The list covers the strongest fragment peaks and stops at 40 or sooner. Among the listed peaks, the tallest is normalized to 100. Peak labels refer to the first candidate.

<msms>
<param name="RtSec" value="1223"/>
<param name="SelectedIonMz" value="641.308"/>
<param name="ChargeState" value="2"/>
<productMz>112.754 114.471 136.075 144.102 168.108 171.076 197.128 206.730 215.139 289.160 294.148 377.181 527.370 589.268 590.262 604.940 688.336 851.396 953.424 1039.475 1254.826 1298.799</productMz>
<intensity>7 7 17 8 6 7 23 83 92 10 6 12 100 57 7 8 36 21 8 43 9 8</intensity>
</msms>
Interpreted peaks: y2 289.160, y5 589.268, y6 688.336, y7 851.396, y9 1039.475, a2 215.139, Y immonium 136.075
Peptide matches:
* EISTYVGNENR, very strong
Elemental formula: C53H84N16O21; Theoretical neutral mass: 1280.5997 Da; Bond coverage: 5 of 10; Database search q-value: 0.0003; Protein's organism: Pyrococcus furiosus

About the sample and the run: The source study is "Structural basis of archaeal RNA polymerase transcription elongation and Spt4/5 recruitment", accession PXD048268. In terms of species, the sample is from Pyrococcus furiosus. Proteolytic enzyme: trypsin. What were the spectra measured on? Q Exactive HF.